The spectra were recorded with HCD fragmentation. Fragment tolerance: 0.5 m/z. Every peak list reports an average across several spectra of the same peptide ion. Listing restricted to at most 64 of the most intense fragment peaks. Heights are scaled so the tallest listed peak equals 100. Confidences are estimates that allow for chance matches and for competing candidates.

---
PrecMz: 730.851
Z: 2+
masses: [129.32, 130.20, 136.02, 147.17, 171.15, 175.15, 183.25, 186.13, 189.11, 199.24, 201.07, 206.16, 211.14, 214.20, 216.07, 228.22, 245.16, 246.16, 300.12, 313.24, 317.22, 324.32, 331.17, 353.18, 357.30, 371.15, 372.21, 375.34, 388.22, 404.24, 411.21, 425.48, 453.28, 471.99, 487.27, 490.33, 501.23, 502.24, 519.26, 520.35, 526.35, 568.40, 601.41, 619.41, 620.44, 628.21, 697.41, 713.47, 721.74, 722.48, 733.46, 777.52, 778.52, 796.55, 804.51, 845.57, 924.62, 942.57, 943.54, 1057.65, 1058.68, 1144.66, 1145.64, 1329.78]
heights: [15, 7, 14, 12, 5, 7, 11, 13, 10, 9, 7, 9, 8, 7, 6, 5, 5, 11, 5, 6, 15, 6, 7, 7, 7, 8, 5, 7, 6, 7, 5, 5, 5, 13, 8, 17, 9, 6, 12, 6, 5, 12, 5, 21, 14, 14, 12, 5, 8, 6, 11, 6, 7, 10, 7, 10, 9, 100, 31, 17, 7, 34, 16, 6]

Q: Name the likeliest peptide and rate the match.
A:
* MGQSDPILEDEVK [secure, 99%]

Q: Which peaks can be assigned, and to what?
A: 147.17 y1 | 171.15 b2-18 | 189.11 b2 | 228.22 y2-18 | 246.16 y2 | 300.12 b3-17 | 317.22 b3 | 357.30 y3-18 | 375.34 y3 | 404.24 b4 | 471.99 y8^2+ | 490.33 y4 | 501.23 b5-18 | 519.26 b5 | 601.41 y5-18 | 619.41 y5 | 721.74 parent-18^2+ | 845.57 y7 | 924.62 y8-18 | 942.57 y8 | 943.54 y8 isotope | 1057.65 y9 | 1058.68 y9 isotope | 1144.66 y10 | 1145.64 y10 isotope | 1329.78 y12

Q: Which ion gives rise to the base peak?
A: It is y8 at m/z 942.57: the last 8 residues (PILEDEVK), charge 1+.

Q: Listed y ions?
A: y1, y2, y3, y4, y5, y7, y8, y9, y10 and y12.

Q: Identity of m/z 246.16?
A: The signal at m/z 246.16 corresponds to y2, namely the last 2 residues (VK), charge 1+.

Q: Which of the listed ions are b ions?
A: b2, b3, b4 and b5.